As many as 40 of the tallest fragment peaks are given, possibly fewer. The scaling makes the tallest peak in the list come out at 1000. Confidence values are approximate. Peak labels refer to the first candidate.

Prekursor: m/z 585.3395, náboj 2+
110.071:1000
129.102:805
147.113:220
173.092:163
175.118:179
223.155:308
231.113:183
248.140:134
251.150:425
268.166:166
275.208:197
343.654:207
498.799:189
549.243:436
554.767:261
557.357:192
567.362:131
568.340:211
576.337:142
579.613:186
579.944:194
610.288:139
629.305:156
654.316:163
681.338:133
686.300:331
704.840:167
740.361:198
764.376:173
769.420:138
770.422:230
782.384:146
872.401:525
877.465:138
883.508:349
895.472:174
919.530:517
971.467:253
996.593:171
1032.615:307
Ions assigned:
* 147.113 = y1
* 275.208 = y2
* 919.530 = y8
* 1032.615 = y9
* 251.150 = b2
* 681.338 = b6
* 782.384 = b7
* 895.472 = b8
* 129.102 = y1-H2O
* 764.376 = b7-H2O
* 877.465 = b8-H2O
* 223.155 = a2
* 576.337 = prec-H2O 2+
* 110.071 = imm H
Match: HLECVVTLKK, probability 0.99
Molecular formula: C52H92N14O14S
Calculated monoisotopic mass: 1168.6638 Da
Precursor error: +0.5 ppm
Intensity explained: 45%
Cleavages seen: 6 of 9
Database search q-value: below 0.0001
Protein: RNA methyltransferase, TrmA family (Amuc_0850, B2UQE8)
Residues: 396-405
Protein's organism: Akkermansia muciniphila

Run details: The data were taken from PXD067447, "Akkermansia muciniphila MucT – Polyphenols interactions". Derived from Akkermansia muciniphila ATCC BAA-835. The sample: strain: MucT (ATCC BAA-835); material: cells; medium: basal medium; treatment: vehicle control; time: 21 h. The sample was digested using trypsin. Fragmentation was carried out by HCD, with Orbitrap Exploris 480 as the instrument.